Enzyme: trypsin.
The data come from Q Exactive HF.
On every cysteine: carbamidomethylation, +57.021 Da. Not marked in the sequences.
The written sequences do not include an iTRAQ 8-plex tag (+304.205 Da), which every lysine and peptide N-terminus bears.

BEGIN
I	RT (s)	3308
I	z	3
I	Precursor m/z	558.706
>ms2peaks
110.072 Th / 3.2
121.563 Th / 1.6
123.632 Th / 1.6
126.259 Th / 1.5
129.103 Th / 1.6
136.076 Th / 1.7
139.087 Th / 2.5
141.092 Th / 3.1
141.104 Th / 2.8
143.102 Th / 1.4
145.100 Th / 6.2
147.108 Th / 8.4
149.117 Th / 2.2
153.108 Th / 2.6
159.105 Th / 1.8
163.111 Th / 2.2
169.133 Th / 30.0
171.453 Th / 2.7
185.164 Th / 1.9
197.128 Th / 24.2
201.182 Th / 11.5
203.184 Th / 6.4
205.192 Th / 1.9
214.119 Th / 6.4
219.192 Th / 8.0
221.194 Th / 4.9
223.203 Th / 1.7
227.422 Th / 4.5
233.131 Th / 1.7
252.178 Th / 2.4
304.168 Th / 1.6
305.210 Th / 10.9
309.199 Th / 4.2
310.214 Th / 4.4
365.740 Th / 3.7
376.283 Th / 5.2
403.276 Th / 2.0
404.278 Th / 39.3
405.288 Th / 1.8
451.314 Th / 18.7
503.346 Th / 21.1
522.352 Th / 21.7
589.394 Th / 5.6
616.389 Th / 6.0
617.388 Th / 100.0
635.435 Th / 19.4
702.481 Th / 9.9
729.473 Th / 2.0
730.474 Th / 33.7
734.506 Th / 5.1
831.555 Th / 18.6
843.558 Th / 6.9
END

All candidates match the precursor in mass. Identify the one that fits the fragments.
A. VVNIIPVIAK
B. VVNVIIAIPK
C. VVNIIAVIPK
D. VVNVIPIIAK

A
Matched fragment ions of the b and y series: 10 for A, 4 for B, 7 for C and 6 for D.

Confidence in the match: 99%
Ions assigned: 617.388 -> b3+, 404.278 -> b1+, 730.474 -> b4+, 169.133 -> int PV-CO, 197.128 -> int PV, 522.352 -> y2+, 503.346 -> b2+, 635.435 -> y3+, 451.314 -> y1+, 831.555 -> y5+, 305.210 -> whole tag, 702.481 -> a4+, 843.558 -> b5+, 214.119 -> int VN, 589.394 -> a3+, 376.283 -> a1+, 734.506 -> y4+